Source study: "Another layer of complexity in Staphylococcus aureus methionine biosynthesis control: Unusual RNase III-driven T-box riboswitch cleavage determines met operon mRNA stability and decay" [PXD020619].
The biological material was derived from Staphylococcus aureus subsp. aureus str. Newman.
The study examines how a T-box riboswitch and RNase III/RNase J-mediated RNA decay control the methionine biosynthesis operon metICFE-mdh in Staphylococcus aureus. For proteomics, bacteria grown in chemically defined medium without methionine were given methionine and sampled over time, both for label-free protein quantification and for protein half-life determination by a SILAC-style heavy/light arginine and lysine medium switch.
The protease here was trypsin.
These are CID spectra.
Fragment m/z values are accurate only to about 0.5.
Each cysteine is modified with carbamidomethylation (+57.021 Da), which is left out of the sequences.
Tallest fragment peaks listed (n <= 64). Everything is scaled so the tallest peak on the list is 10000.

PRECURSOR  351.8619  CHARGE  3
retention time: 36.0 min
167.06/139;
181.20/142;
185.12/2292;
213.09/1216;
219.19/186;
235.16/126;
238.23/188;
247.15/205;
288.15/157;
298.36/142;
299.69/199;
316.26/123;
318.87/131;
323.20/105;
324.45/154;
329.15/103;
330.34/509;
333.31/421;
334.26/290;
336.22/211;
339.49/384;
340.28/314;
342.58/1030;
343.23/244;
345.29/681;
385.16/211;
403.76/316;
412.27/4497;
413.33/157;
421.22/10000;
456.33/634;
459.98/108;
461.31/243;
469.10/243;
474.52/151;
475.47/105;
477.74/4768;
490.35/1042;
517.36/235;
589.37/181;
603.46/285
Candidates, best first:
1) VIENHYIR(+10), probability 99%
Explained intensity: 72% | Bonds covered: 5 of 7 | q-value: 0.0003 | Protein match: NH(3)-dependent NAD(+) synthetase (nadE, A6QIE0) | Position in protein: 249-256 | Stretches of unproven order: E3-N4, Y6-I7
Peaks accounted for: 185.12 (y1) | 213.09 (b2) | 412.27 (y6-18^2) | 421.22 (y6^2) | 456.33 (b4) | 461.31 (y3) | 477.74 (y7^2)